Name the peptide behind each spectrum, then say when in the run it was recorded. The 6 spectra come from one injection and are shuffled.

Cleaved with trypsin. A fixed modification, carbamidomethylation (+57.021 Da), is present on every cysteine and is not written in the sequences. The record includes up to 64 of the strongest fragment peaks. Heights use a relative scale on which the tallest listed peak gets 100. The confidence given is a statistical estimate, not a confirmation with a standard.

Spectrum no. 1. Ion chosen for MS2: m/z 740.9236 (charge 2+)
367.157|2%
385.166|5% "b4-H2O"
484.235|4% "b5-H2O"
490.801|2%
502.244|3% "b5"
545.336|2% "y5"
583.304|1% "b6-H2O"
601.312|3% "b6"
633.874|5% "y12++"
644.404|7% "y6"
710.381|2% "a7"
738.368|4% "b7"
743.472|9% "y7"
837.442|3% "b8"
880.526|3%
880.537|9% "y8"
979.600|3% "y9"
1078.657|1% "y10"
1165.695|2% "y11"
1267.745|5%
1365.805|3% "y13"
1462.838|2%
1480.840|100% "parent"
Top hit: DVTSVVHVVSVAIR (prob. 0.99)
Retention time: 62.0 min

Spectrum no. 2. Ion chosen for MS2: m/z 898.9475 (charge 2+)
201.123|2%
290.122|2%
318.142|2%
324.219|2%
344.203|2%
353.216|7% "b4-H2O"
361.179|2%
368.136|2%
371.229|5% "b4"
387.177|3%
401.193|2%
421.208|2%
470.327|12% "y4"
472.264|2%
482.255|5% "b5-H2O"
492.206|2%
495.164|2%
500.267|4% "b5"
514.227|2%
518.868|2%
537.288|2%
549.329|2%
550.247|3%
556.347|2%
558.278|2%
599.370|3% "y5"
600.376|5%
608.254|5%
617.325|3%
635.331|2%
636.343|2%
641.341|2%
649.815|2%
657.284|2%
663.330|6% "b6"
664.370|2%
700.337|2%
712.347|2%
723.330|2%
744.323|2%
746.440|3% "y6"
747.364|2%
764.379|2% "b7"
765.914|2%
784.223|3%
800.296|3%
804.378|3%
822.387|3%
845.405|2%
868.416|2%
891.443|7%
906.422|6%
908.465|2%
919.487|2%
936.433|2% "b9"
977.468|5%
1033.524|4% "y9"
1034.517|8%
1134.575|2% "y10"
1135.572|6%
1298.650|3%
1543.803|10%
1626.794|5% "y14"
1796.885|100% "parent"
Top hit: LGSIEYTGDDFEPLIK (prob. 0.99)
Retention time: 66.4 min

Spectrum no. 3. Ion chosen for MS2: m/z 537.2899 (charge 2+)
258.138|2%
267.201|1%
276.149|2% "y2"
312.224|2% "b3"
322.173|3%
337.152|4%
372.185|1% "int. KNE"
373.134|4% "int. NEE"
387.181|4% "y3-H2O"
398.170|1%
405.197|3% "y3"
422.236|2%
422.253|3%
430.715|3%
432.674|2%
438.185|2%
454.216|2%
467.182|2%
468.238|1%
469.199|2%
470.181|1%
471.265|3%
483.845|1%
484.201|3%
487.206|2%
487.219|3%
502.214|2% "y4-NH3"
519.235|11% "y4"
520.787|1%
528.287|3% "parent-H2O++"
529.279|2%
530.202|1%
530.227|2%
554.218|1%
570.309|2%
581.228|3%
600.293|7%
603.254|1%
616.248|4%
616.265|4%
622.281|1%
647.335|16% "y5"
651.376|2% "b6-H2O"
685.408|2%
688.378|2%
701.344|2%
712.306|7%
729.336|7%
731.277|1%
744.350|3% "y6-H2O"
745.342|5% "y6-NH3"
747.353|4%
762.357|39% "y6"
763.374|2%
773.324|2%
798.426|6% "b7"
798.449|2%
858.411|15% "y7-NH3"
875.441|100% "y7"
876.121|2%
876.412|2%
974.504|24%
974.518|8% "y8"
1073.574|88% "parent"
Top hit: VVIDKNEEK (prob. 0.99)
Retention time: 1.9 min

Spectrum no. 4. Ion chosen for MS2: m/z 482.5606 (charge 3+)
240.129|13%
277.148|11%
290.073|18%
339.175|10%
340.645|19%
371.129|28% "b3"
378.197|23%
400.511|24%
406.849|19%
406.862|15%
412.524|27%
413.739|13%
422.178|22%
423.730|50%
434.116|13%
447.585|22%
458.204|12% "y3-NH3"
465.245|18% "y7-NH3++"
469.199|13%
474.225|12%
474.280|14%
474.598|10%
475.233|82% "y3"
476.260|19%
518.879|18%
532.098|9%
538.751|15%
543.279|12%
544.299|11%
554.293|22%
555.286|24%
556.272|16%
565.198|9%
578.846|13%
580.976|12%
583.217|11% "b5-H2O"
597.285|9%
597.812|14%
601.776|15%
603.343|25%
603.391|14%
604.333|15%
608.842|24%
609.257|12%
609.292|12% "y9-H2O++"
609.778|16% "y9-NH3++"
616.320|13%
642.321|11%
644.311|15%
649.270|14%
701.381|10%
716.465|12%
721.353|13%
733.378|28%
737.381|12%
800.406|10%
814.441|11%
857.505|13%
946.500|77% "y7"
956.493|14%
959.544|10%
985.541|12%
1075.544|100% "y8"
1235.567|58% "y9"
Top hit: [Gln->pyro-Glu]-QVCETLEKHYR (prob. 0.95)
Retention time: 20.3 min

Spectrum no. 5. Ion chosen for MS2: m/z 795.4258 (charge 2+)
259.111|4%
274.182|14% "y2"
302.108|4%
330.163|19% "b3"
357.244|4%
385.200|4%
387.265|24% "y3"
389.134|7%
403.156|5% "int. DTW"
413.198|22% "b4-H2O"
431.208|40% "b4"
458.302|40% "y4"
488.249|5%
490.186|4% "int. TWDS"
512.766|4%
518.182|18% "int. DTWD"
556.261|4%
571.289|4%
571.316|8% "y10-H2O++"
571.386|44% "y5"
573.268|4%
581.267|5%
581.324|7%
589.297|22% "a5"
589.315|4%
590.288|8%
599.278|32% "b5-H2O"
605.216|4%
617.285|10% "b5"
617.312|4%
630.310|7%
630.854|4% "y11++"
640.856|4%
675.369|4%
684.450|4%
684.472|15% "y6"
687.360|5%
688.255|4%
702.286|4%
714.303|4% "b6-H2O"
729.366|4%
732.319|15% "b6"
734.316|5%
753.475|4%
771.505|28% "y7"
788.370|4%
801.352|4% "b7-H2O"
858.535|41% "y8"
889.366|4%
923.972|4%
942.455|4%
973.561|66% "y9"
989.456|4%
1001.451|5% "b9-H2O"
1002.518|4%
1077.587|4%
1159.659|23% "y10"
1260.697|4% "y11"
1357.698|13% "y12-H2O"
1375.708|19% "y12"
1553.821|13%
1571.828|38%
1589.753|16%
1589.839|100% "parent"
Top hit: TIDTWDSSILAIVR (prob. 0.99)
Retention time: 81.4 min

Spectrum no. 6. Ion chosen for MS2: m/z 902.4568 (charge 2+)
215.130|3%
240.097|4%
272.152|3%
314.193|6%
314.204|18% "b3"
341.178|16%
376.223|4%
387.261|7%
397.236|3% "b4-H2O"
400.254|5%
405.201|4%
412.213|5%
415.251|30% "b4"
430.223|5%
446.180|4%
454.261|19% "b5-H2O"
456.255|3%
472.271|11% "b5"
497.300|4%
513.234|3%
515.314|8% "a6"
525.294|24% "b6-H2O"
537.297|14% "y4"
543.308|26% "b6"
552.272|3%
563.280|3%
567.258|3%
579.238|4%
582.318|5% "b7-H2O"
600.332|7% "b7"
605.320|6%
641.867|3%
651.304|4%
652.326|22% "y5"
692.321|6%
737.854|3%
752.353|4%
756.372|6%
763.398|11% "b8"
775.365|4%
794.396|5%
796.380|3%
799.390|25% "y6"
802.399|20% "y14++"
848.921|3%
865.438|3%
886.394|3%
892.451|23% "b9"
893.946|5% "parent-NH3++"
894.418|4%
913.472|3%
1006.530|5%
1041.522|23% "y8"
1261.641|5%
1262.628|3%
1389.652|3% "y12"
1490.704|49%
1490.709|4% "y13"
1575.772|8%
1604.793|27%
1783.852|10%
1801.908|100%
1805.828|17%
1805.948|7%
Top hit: SIITGAGYELFDYQVK (prob. 0.99)
Retention time: 70.9 min